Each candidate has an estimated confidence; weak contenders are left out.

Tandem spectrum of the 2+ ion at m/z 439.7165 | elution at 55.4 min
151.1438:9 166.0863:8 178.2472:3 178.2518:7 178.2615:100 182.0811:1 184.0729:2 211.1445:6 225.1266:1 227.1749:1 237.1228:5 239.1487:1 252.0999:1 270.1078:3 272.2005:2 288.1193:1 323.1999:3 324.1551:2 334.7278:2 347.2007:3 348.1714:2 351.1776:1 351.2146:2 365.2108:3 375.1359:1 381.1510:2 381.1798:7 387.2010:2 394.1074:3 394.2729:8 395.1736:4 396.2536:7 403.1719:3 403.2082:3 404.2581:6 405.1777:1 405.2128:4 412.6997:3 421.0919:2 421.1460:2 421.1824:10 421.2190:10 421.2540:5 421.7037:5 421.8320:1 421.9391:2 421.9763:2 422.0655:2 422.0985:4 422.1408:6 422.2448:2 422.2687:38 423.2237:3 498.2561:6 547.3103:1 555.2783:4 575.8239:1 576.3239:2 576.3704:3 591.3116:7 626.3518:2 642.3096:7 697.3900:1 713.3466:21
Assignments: 166.09 y1 +F | 237.12 y2 +A | 324.16 y3 +S | 381.18 y4 +G | 591.31 y6 +PL | 288.12 b3 +EAS | 498.26 b5 +PL | 555.28 b6 +G | 642.31 b7 +S | 713.35 b8 +A | 270.11 b3-H2O
Proposed sequence: EASPLGSAF
Conf.: near certain
Modified residues: none
Intensity explained: 19%
Cleavages seen: 5 of 8
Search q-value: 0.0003
Protein's organism: Homo sapiens
Observed mass: 877.418 Da
Order not shown by the fragments: E1-S3, P4-L5

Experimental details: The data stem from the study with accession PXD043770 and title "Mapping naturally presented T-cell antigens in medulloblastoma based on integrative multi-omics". Sampled organism(s): Homo sapiens. Sample conditions: material: brain tumor tissue; clinical group: medulloblastoma; extract: HLA class I immunoprecipitation (W6/32). Which protease was used? None; the peptides were measured undigested. Which instrument and fragmentation? Orbitrap Fusion Lumos and CID.